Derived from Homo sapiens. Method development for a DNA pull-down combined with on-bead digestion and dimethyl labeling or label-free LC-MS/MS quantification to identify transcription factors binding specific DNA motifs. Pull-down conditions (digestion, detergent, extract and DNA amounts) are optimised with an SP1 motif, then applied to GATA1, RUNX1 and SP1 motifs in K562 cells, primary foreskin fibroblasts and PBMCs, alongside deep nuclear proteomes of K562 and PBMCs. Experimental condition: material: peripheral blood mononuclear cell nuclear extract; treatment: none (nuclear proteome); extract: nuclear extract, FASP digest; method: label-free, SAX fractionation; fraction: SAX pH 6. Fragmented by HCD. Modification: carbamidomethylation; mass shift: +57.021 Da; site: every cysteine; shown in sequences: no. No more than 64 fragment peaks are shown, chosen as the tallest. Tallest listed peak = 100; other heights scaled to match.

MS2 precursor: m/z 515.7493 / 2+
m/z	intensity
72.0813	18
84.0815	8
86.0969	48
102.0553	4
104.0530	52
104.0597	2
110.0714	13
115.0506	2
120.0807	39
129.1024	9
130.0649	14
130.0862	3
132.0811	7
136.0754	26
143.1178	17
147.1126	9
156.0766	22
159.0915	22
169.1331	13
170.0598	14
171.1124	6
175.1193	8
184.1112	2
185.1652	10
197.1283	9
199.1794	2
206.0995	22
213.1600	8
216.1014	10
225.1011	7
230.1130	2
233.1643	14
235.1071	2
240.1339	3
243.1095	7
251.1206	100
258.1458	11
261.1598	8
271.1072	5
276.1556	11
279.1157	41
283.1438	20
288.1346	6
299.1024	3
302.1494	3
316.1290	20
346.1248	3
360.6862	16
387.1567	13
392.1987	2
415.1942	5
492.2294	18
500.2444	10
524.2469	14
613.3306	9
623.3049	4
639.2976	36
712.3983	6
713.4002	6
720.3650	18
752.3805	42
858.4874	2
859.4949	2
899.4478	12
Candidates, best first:
#1 MFIFSEEK, probability 0.99
Formula: C48H71N9O14S
Protein: Nucleolar transcription factor 1 (UBTF, P17480)
Species: Homo sapiens
Neutral mass: 1029.484 Da
Residues whose order the peaks leave open: S5-E6
Annotated peaks: 84.08 = immonium K-17, 86.10 = immonium L/I, 102.06 = immonium E, 104.05 = immonium M, 120.08 = immonium F, 129.10 = y1-18, 130.09 = y1-17, 147.11 = y1, 233.16 = internal FI-28, 235.11 = internal FS, 251.12 = a2, 258.15 = y2-18, 261.16 = internal FI, 276.16 = y2, 279.12 = b2, 346.12 = internal SEE, 392.20 = b3, 492.23 = y4, 639.30 = y5, 752.38 = y6, 899.45 = y7